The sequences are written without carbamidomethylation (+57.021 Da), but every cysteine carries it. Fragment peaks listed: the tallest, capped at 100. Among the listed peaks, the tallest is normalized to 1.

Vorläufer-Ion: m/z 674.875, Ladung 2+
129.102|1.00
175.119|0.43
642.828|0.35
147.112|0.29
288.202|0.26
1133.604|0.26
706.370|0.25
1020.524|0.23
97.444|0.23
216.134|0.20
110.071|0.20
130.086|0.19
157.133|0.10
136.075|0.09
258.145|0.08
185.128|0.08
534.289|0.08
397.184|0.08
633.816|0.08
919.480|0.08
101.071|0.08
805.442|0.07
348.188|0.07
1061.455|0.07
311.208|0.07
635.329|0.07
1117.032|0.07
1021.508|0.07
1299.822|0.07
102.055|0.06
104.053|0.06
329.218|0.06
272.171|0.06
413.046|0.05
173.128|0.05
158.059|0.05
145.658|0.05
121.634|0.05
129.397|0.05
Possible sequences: {"SKLTNVATSVSNK": "99%"}
Elemental formula: C56H101N17O21; Monoisotopic mass: 1347.7358 Da; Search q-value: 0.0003; Protein match: Vesicular inhibitory amino acid transporter (Slc32a1, O35633); Protein positions: 7-19; Taxon: Mus musculus; Order not fixed by the main ion series: S1-K2, S9-V10, S11-N12
Peak identities: y1-H2O = 129.102 | y1-NH3 = 130.086 | y1 = 147.112 | b2 = 216.134 | b3-H2O = 311.208 | b3 = 329.218 | y3 = 348.188 | y5 = 534.289 | y6 = 635.329 | y7 = 706.370 | y8 = 805.442 | y9 = 919.480 | y10 = 1020.524 | y11 = 1133.604

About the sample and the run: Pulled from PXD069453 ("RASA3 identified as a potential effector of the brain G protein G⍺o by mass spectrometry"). The sample derives from Mus musculus. Conditions of this sample: material: whole brain lysate immunoprecipitate; treatment: anti-Gαo IP, GTPγS; dose: 100 µM nucleotide; extract: gel plug in-gel tryptic digest. Proteins were digested with trypsin. How were the spectra acquired? On Q Exactive Plus, using HCD.